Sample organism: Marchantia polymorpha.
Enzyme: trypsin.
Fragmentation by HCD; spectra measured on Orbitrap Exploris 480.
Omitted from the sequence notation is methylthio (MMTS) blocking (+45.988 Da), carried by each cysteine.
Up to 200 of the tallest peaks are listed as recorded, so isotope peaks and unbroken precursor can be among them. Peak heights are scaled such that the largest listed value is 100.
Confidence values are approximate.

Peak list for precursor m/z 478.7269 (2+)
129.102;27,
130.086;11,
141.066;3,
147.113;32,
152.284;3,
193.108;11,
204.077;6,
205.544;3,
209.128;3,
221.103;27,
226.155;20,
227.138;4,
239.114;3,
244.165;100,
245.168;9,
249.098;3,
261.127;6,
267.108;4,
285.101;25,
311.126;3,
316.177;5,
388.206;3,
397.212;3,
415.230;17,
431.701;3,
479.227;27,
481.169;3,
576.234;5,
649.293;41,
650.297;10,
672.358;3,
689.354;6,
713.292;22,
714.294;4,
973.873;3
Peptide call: HM(+15.99)LEADPK (prob. 0.90)
Modified residues: oxidation on M2; Monoisotopic mass: 955.4433 Da; Precursor error: -4.3 ppm; Intensity explained: 74%; Bond coverage: 3 of 7; Protein's organism: Marchantia polymorpha; Precursor neutral mass: 955.439 Da; Order not fixed by the main ion series: H1-M2, L3-D6
What each peak is: y1-H2O = 129.10 | y1-NH3 = 130.09 | y1 = 147.11 | b2-CH4SO = 221.10 | y2-H2O = 226.16 | y2-NH3 = 227.14 | y2 = 244.17 | y2+i = 245.17 | internal M(+15.99)L = 261.13 | b2 = 285.10 | b6-CH4SO = 649.29 | b6-CH4SO+i = 650.30 | y6 = 672.36 | b6 = 713.29 | b6+i = 714.29